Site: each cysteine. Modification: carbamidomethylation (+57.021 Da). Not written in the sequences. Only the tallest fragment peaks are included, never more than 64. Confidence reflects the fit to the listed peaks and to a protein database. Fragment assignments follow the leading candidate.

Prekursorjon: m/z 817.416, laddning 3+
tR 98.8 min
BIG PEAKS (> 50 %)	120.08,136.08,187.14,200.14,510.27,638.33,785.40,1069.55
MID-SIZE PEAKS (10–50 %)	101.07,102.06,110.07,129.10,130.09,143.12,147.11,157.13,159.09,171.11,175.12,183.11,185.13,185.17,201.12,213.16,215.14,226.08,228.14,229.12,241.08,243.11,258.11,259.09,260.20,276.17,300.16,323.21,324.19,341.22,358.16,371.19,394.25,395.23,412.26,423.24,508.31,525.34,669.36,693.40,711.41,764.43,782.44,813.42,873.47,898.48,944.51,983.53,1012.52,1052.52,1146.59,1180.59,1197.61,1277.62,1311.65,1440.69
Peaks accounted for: 175.12 y1, 276.17 y2, 423.24 y3, 510.27 y4, 638.33 y5, 785.40 y6, 898.48 y7, 1012.52 y8, 1069.55 y9, 1197.61 y10, 1311.65 y11, 1440.69 y12, 228.14 b2, 341.22 b3, 412.26 b4, 525.34 b5, 711.41 b7, 782.44 b8, 1052.52 y9-NH3, 1180.59 y10-NH3, 323.21 b3-H2O, 324.19 b3-NH3, 394.25 b4-H2O, 395.23 b4-NH3, 508.31 b5-NH3, 693.40 b7-H2O, 764.43 b8-H2O, 101.07 a1, 200.14 a2, 143.12 int. AV-CO, 157.13 int. IA-CO, 171.11 int. AV, 185.13 int. IA, 185.17 int. VI-CO, 201.12 int. VE-CO, 213.16 int. VI, 229.12 int. VE, 241.08 int. EE-H2O, 243.11 int. NQ, 258.11 int. ADA, 259.09 int. EE, 300.16 int. LAD, 358.16 int. VEE, 371.19 int. ALAD, 102.06 immonium E, 120.08 immonium F
Peptide call: QVIALADAVEENQGNLFQSFTR
P(correct): 99%
Alternative assignments: n/a
Mods: none
Formula: C107H168N30O36
Protein match: Protein PTHB1 (BBS9, Q3SYG4)
Location: 705-726
Measured neutral mass: 2449.226 Da
Stretches of unproven order: Q1-V2, A6-D7, V9-E10

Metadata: The specimen is from Homo sapiens. Sample details: material: bladder tissue; method: LC-MS/MS, Q Exactive HF. Proteolysis was carried out with trypsin. Tandem mass spectra were obtained by HCD.